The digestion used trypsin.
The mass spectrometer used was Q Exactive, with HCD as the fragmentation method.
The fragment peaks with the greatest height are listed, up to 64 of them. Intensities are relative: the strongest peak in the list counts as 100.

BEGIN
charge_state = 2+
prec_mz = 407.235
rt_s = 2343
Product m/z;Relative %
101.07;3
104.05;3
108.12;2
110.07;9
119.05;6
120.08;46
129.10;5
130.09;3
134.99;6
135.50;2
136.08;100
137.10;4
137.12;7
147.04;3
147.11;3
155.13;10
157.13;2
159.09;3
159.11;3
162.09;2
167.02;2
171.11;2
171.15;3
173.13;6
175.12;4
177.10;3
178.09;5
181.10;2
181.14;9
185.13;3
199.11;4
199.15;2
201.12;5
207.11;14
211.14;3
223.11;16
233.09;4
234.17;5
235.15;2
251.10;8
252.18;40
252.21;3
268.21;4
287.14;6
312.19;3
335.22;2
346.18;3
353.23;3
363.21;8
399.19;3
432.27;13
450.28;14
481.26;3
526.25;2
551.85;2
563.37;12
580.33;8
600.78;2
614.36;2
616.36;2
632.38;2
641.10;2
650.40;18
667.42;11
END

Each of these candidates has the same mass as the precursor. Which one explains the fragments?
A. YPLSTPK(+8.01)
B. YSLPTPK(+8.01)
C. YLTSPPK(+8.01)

Which one? B, YSLPTPK(+8.01).

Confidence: 99%
Fragment assignments: 136.08 [Y immonium], 137.12 [y1-18], 155.13 [y1], 171.11 [internal-PT-28], 173.13 [internal-SL-28], 181.10 [internal-PT-18], 199.11 [internal-PT], 201.12 [internal-SL], 211.14 [internal-LP], 223.11 [a2], 233.09 [b2-18], 234.17 [y2-18], 251.10 [b2], 252.18 [y2], 312.19 [internal-LPT], 335.22 [y3-18], 346.18 [b3-18], 353.23 [y3], 432.27 [y4-18], 450.28 [y4], 563.37 [y5], 632.38 [y6-18], 650.40 [y6]